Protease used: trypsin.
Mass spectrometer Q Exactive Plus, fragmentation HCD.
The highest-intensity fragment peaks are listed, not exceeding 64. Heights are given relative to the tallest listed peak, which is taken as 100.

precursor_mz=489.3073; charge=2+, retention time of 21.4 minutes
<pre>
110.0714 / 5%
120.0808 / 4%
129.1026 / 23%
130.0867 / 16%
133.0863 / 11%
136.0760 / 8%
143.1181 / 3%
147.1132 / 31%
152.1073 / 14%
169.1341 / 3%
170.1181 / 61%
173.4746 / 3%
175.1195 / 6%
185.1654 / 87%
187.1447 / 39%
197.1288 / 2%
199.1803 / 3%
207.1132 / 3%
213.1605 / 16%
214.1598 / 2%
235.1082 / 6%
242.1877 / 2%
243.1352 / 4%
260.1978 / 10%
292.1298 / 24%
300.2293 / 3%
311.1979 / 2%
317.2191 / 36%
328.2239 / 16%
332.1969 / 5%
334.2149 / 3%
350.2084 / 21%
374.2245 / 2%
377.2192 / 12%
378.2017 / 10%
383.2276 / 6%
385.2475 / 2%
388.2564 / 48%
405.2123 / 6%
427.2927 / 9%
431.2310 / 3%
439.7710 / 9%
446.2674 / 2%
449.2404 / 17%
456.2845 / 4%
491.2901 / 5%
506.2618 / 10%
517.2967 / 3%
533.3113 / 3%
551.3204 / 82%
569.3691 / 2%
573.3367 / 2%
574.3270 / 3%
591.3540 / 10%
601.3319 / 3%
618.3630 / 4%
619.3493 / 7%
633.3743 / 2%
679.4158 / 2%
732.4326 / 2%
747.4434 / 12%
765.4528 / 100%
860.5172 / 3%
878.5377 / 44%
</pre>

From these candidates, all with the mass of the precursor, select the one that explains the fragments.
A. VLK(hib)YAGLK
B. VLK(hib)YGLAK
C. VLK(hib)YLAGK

Candidate A. Matched b and y ions per candidate: 11 for A, 9 for B and 9 for C.

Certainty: fairly confident, 90%
What each peak is:
129.1026: y1-H2O
130.0867: y1-NH3
136.0760: immonium Y
147.1132: y1
185.1654: a2
207.1132: int. YA-CO
213.1605: b2
235.1082: int. YA
242.1877: y2-H2O
260.1978: y2
292.1298: int. YAG
300.2293: int. LK(hib)-CO
317.2191: y3
328.2239: int. LK(hib)
350.2084: int. K(hib)Y-CO
378.2017: int. K(hib)Y
383.2276: y6++
388.2564: y4
405.2123: int. YAGL
427.2927: b3
439.7710: y7++
449.2404: int. K(hib)YA
491.2901: int. LK(hib)Y
506.2618: int. K(hib)YAG
551.3204: y5
765.4528: y6
878.5377: y7